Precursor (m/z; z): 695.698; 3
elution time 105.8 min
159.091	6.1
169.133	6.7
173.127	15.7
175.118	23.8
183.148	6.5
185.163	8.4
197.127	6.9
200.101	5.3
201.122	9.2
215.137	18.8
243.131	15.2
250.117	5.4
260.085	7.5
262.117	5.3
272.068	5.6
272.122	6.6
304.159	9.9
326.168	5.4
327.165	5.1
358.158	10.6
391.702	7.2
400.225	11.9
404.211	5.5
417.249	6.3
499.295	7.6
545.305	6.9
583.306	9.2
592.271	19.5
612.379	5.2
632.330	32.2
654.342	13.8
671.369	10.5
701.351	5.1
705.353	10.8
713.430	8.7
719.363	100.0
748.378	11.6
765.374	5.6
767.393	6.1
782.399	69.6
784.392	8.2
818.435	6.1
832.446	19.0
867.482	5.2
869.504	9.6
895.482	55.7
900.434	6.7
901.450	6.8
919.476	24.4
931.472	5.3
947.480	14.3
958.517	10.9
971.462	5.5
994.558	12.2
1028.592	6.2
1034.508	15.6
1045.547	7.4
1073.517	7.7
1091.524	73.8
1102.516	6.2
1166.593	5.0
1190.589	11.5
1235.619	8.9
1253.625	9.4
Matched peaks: 175.118 = y1; 304.159 = y2; 417.249 = y3; 545.305 = y4; 632.330 = y5; 719.363 = y6; 832.446 = y7; 919.476 = y8; 1034.508 = y9; 1091.524 = y10; 1190.589 = y11; 583.306 = b5; 654.342 = b6; 782.399 = b7; 391.702 = b7++; 895.482 = b8; 994.558 = b9; 1166.593 = b11; 1253.625 = b12; 701.351 = y6-H2O; 1073.517 = y10-H2O; 765.374 = b7-NH3; 1235.619 = b12-H2O; 947.480 = b18-NH3++; 867.482 = a8; 173.127 = int SI-CO; 200.101 = int AQ; 201.122 = int SI; 215.137 = int EL-CO; 243.131 = int EL; 260.085 = int GDS; 272.122 = int VGD; 358.158 = int ELD
Top candidate: KPELDAQLVGDSISSQLER 0.99
Mods: none | Elemental formula: C88H149N25O33 | Cleavages seen: 14 of 18 | Precursor neutral mass: 2084.072 Da

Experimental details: The peptides come from proteins digested with trypsin. Source instrument: Q Exactive.